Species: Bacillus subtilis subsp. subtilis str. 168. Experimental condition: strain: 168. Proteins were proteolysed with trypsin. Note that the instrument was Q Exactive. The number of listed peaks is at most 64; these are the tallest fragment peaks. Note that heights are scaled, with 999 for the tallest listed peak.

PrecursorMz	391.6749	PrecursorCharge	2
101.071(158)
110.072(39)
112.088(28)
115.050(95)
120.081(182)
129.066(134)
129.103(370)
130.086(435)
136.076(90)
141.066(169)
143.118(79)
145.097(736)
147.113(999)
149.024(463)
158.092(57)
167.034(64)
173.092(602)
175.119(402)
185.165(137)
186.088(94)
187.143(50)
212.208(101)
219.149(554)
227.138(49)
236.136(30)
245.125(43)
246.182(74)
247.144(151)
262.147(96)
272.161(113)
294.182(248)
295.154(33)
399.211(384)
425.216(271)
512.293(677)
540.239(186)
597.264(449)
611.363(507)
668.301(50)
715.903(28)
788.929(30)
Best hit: GGAGDYSR
Est. probability: 99%
Other possibilities: n/a
Modifications: none
Formula: C31H47N11O13
Share of listed intensity explained: 19%
Backbone bonds with an ion: 5 of 7
From protein: Aspartate--tRNA(Asp/Asn) ligase (aspS, O32038)
Location: 331-338
Protein's organism: Bacillus subtilis
Precursor neutral mass: 781.335 Da
Annotated peaks: y1 +R 175.119, y3 +YS 425.216, y4 +D 540.239, y5 +G 597.264, y6 +A 668.301, b2 +GG 115.050, b3 +A 186.088, y2-NH3 245.125, a3 158.092, Imm-R-NH3 112.088, Imm-Y 136.076